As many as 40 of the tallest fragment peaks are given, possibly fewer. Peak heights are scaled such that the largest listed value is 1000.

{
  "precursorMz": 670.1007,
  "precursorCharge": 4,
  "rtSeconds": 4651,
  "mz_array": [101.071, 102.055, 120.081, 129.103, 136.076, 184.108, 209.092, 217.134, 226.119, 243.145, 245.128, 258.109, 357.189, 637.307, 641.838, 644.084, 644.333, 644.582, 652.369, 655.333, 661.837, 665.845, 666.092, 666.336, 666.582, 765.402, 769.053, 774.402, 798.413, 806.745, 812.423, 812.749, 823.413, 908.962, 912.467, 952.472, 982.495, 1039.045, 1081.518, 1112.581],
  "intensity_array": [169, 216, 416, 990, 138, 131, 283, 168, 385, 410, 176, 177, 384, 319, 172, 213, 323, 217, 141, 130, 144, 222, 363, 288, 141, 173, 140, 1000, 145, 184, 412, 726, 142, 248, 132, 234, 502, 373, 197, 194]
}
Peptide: NKNPFLFGSNRFETLFKNQYGR 90%
Modifications: none; Formula: C123H181N35O33; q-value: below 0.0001; Neutral mass: 2676.374 Da; Residues whose order the peaks leave open: N1-K2, G8-L15, N18-R22
Annotation: 101.071 Imm-Q; 102.055 Imm-E; 120.081 Imm-F; 136.076 Imm-Y; 217.134 internal PF-CO; 226.119 b2-NH3; 243.145 b2; 245.128 internal PF; 357.189 b3; 637.307 y5; 655.333 y16+++; 665.845 parent-NH3++++; 666.092 parent-NH3++++ M+1; 765.402 y6; 774.402 y19+++; 812.423 y20+++; 908.962 y15++; 912.467 y7; 982.495 y16++; 1039.045 y17++; 1112.581 y18++

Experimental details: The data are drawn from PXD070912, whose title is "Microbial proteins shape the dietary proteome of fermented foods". Protease used: trypsin. Acquisition details: instrument Orbitrap Exploris 480, fragmentation HCD.